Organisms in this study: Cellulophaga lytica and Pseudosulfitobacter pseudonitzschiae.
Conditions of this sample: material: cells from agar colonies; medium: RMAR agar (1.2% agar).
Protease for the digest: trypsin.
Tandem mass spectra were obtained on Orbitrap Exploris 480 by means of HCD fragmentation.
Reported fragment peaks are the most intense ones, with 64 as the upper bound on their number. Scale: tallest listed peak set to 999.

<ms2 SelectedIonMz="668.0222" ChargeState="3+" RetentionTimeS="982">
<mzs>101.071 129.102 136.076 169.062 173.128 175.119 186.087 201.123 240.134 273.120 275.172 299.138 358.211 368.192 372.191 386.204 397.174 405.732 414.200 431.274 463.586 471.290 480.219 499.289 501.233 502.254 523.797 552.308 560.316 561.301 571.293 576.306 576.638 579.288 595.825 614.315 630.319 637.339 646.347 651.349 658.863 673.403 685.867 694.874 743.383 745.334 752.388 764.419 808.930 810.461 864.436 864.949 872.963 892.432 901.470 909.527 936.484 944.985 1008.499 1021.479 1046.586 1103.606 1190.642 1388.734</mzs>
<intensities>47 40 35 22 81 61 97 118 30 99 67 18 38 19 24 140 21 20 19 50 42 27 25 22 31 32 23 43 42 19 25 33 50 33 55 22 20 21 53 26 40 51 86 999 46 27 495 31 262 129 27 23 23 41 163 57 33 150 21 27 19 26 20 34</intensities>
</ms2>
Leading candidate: LSGQIDPTSGHVHLEAGKR (confidence 0.99)
Elemental formula: C85H140N28O28
Calculated mass: 2001.0392 Da
Bond coverage: 16 of 18
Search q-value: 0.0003
Species: Cellulophaga lytica
Assignments:
immonium Q 101.071
a2 173.128
y1 175.119
int. GQ 186.087
b2 201.123
b3-H2O 240.134
int. SGQ 273.120
a4 358.211
b4-H2O 368.192
b4 386.204
y7²⁺ 405.732
int. GQID 414.200
y4 431.274
a5 471.290
int. PTSGH 480.219
b5 499.289
y9²⁺ 523.797
y10²⁺ 552.308
y5 560.316
int. PTSGHV 579.288
y11²⁺ 595.825
b6 614.315
y12-H2O²⁺ 637.339
y12²⁺ 646.347
y6 673.403
y13-H2O²⁺ 685.867
y13²⁺ 694.874
y14-H2O²⁺ 743.383
y14²⁺ 752.388
y15²⁺ 808.930
y7 810.461
y16²⁺ 872.963
y17²⁺ 901.470
y8 909.527
y18²⁺ 944.985
y9 1046.586
y10 1103.606
y11 1190.642
y13 1388.734